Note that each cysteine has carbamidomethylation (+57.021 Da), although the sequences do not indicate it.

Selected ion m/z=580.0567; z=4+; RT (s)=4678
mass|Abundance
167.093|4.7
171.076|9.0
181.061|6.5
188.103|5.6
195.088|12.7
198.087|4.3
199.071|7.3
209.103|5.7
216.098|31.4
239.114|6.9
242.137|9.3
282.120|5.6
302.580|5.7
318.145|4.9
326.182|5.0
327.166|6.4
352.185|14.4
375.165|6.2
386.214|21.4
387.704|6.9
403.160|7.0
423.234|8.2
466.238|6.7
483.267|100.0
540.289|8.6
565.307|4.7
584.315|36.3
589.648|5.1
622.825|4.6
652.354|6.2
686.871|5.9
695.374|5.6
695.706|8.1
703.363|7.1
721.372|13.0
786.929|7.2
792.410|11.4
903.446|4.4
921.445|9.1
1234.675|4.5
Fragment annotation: 386.214 (y4) | 483.267 (y5 +P) | 242.137 (y5++) | 584.315 (y6 +T) | 721.372 (y7 +H) | 792.410 (y8 +A) | 921.445 (y9 +E) | 652.354 (y19+++) | 216.098 (b2 +TN) | 466.238 (y5-NH3) | 703.363 (y7-H2O) | 352.185 (y7-H2O++) | 387.704 (y8-H2O++) | 903.446 (y9-H2O) | 565.307 (y11-H2O++) | 622.825 (y12-H2O++) | 686.871 (y13-H2O++) | 786.929 (y15-H2O++) | 198.087 (b2-H2O) | 199.071 (b2-NH3) | 403.160 (b4-NH3) | 188.103 (a2) | 167.093 (int GH-CO) | 195.088 (int GH) | 209.103 (int AH) | 239.114 (int HT) | 282.120 (int GHS)
Likeliest peptide: TNFGIGHSIKDLLEAHTPPGGR
Posterior probability: 0.90
Not ruled out: none in contention
PTMs: none
Monoisotopic mass: 2316.1975 Da
Mass error: +0.1 ppm
Bonds covered: 8 of 21
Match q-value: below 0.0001
Precursor neutral mass: 2316.198 Da

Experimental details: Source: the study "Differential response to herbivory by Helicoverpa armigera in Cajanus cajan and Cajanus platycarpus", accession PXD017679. The sample comes from Cajanus cajan. Conditions of this sample: material: leaf. Digestion protease: trypsin. Recorded on Q Exactive HF.